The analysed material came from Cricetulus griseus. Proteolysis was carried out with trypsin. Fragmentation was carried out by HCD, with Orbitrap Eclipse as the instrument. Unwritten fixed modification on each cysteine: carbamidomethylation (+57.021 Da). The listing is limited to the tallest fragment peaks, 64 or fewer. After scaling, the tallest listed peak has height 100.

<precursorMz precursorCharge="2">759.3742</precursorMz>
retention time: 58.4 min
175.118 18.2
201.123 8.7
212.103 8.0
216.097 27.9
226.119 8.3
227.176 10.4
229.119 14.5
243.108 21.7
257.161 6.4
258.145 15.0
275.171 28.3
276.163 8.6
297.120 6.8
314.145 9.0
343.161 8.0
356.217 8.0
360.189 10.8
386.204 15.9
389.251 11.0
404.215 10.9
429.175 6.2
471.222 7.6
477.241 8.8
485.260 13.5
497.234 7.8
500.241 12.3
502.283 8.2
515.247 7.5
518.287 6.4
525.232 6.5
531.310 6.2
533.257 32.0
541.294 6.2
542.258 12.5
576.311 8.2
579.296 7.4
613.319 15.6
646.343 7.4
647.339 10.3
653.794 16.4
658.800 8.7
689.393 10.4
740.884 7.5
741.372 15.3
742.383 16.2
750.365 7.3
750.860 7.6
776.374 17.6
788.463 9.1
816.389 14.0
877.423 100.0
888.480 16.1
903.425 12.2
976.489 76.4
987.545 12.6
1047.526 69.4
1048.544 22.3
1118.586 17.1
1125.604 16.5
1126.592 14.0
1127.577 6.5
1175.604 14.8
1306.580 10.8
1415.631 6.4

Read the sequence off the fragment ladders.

Since the precursor at m/z 759.3742 has charge 2+, its neutral mass is 1516.734 Da.

From the C-terminus, the y series, with water plus one proton (19.018) as its origin:
y1 175.118: +156.100 = R
y2 276.163: +101.045 = T
y3 389.251: +113.088 = L/I
y4 518.287: +129.036 = E
y5 647.339: +129.052 = E
y6 776.374: +129.035 = E
y7 877.423: +101.049 = T
y8 976.489: +99.066 = V
y9 1047.526: +71.037 = A
y10 1175.604: +128.078 = Q
What remains between the final y ion and the whole peptide (MH+)? 342.14 = a gap, not read here

b ions read from the N-terminal end; the starting point is a proton (1.007):
b2 229.119: +228.112 = possibly D + L/I, or E + V, or M + P
b3 343.161: +114.042 = N
b4 471.222: +128.061 = Q
b5 542.258: +71.036 = A
b7 742.383: +200.125 = possibly L/I + S, or T + V

Sequence with mass gaps: {228.112}NQAVTEEELTR. L is written for L/I.

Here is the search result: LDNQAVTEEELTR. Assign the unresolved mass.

228.112 = LD (calculated 228.111)
Total: 1516.737 Da calculated, 1516.734 Da from the precursor.

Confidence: 99%
Fragment assignments:
m/z 175.118: y(1)+
m/z 201.123: a(2)+
m/z 229.119: b(2)+
m/z 243.108: internal NQ
m/z 276.163: y(2)+
m/z 314.145: internal NQA
m/z 343.161: b(3)+
m/z 389.251: y(3)+
m/z 429.175: internal DNQA
m/z 471.222: b(4)+
m/z 518.287: y(4)+
m/z 525.232: b(5)-NH3+
m/z 542.258: b(5)+
m/z 579.296: y(10)-H2O++
m/z 647.339: y(5)+
m/z 742.383: b(7)+
m/z 750.365: prec-H2O++
m/z 750.860: prec-NH3++
m/z 776.374: y(6)+
m/z 877.423: y(7)+
m/z 976.489: y(8)+
m/z 1047.526: y(9)+
m/z 1175.604: y(10)+